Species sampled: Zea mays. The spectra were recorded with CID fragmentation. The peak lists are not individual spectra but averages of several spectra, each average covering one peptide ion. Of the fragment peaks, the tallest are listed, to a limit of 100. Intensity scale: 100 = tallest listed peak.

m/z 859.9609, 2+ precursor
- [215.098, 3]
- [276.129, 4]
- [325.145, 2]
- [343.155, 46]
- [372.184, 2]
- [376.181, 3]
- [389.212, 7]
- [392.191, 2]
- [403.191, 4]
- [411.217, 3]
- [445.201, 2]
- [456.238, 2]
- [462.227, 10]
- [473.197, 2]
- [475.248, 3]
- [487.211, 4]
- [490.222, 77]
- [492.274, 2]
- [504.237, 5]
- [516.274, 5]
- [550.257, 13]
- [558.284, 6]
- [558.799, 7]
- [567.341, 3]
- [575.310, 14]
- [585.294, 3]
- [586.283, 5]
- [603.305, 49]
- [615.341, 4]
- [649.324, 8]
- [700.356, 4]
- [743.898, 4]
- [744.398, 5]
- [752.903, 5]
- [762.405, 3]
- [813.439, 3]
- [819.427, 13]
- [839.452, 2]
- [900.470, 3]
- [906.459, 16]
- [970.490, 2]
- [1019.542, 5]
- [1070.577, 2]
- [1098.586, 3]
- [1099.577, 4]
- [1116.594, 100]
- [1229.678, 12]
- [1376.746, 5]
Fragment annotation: 215.098 = b2 | 276.129 = int(QF) | 325.145 = b3-18 | 343.155 = b3 | 372.184 = int(VGTN) | 389.212 = int(QFL) | 392.191 = y3 | 462.227 = a4 | 473.197 = b4-17 | 490.222 = b4 | 550.257 = y5 | 558.799 = y11^2 | 567.341 = int(PISGLV) | 575.310 = a5 | 585.294 = b5-18 | 586.283 = b5-17 | 603.305 = b5 | 615.341 = y12^2 | 649.324 = y6 | 700.356 = b6 | 743.898 = y14-18^2 | 744.398 = y7-18 | 752.903 = y14^2 | 762.405 = y7 | 813.439 = b7 | 819.427 = y8 | 900.470 = b8 | 906.459 = y9 | 1019.542 = y10 | 1070.577 = b10 | 1098.586 = y11-18 | 1099.577 = y11-18+i | 1116.594 = y11 | 1229.678 = y12 | 1376.746 = y13
ID: DVQFLPISGLVGTNMK (0.99)
Molecular formula: C77H127N19O23S | Backbone bonds with an ion: 11 of 15 | Order not shown by the fragments: D1-V2, G12-T13, N14-K16